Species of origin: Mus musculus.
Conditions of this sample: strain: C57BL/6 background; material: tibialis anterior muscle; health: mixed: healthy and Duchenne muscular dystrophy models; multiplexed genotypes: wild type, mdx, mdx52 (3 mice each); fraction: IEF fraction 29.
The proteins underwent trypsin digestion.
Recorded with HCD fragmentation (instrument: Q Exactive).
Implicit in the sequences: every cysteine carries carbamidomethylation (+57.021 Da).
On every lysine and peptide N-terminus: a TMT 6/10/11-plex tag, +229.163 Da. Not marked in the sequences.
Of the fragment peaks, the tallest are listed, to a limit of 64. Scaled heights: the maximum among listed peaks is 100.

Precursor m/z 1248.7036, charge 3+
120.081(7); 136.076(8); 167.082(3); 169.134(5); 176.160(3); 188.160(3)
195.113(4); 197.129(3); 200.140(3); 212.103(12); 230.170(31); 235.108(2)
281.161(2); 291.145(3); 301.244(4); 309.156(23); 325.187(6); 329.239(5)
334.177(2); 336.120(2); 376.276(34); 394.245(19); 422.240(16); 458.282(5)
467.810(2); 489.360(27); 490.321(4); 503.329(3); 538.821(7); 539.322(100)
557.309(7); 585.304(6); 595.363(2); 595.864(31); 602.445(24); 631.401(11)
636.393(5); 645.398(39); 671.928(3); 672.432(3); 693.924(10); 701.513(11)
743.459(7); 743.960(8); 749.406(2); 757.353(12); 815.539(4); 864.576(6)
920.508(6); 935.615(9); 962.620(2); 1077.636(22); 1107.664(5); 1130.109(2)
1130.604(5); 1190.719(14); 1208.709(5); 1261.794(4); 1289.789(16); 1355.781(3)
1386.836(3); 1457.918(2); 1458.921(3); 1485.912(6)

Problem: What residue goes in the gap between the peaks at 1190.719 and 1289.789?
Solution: The difference is 99.070, which corresponds to valine (V), residue mass 99.068.

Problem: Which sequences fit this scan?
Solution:
#1 VEKFDLVPVPPNLYGDFFTGDAYVILK (0.99)

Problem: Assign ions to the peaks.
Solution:
376.276 y1 +K
489.360 y2 +L
602.445 y3 +I
701.513 y4 +V
864.576 y5 +Y
935.615 y6 +A
1107.664 y8 +GD
1208.709 y9 +T
1355.781 y10 +F
1130.109 y18(2+)
329.239 b1 +V
458.282 b2 +E
815.539 b3 +K
1077.636 b5 +FD
539.322 b5(2+)
1190.719 b6 +L
595.864 b6(2+)
1289.789 b7 +V
645.398 b7(2+)
1386.836 b8 +P
693.924 b8(2+)
1485.912 b9 +V
743.459 b9(2+)
636.393 b7-H2O(2+)
301.244 a1
1261.794 a7
1457.918 a9
169.134 VP-CO internal
195.113 PP internal
197.129 VP internal
212.103 PN internal
235.108 AY internal
309.156 PPN internal
325.187 PNL internal
334.177 LYG internal
336.120 YGD internal
422.240 PPNL internal
585.304 PPNLY internal
749.406 EKFD internal
120.081 imm. F
136.076 imm. Y
230.170 cleaved tag
743.960 b9(2+) M+1
1130.604 y18(2+) M+1
1458.921 a9 M+1

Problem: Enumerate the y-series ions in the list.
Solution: y1, y2, y3, y4, y5, y6, y8, y9, y10 and y18.

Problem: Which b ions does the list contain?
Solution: b1, b2, b3, b5, b6, b7, b8 and b9.

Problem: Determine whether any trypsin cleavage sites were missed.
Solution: 1: after K3.

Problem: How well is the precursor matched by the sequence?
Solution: By calculation the m/z is 1248.7018, which means an error of +1.5 ppm.